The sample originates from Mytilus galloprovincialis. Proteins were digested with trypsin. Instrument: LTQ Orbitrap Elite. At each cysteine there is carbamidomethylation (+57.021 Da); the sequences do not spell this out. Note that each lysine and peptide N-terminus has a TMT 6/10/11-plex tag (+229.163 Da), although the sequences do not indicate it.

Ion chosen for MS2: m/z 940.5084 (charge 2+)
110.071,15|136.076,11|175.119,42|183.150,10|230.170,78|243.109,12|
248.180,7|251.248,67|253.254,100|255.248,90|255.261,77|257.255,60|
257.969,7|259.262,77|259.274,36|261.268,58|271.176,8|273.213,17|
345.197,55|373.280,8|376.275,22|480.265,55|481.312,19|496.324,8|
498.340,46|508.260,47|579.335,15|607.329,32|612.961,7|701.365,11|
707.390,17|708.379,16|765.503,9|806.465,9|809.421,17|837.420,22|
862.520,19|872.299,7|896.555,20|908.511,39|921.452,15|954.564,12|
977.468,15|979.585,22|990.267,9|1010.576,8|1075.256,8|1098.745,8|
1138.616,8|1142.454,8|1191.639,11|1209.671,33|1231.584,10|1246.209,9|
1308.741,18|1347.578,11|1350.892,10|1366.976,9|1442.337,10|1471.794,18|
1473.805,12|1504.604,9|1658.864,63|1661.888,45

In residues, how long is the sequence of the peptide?
14 amino acid residues.

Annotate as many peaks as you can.
175.119 (y1), 498.340 (y4), 896.555 (y8), 345.197 (b1), 508.260 (b2), 607.329 (b3), 708.379 (b4), 837.420 (b5), 271.176 (y2-NH3), 481.312 (y4-NH3), 480.265 (a2), 579.335 (a3), 809.421 (a5), 908.511 (precursor-CH4SO++), 136.076 (imm Y), 230.170 (tag ion)

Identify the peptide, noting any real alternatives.
1) DYVTEM[Oxidation]GIVEPLLR - 99%